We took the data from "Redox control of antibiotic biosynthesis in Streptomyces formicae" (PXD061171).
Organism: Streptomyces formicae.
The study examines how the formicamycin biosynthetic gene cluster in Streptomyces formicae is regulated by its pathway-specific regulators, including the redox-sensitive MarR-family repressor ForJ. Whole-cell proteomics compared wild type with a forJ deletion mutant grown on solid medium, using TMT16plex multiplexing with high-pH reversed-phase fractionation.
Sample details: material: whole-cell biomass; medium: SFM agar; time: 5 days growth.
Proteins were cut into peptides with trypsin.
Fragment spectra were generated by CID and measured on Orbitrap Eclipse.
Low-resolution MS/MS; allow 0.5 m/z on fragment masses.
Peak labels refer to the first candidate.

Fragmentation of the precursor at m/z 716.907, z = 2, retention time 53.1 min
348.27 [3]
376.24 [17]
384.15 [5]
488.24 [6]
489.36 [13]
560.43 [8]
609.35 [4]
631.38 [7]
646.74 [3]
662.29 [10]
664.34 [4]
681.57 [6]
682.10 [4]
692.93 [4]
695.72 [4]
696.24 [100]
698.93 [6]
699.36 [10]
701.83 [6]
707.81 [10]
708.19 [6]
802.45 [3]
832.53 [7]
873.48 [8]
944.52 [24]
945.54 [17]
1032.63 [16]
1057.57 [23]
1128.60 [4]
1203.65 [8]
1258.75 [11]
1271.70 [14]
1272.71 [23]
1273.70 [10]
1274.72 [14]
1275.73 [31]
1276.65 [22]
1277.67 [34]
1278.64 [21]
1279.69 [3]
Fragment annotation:
- 488.24: y4
- 802.45: y7
- 873.48: y8
- 944.52: y9
- 1057.57: y10
- 376.24: b1
- 489.36: b2
- 560.43: b3
- 631.38: b4
- 832.53: b6
- 1032.63: b8
- 1258.75: b10
- 384.15: y3-NH3
- 348.27: a1
- 707.81: parent-H2O²⁺
Likeliest peptide: (tmtpro)-AIAASNISPER
Certainty: near certain
Monoisotopic mass: 1431.8006 Da; Intensity explained: 30%; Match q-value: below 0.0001; Protein's organism: Streptomyces formicae; Precursor neutral mass: 1431.799 Da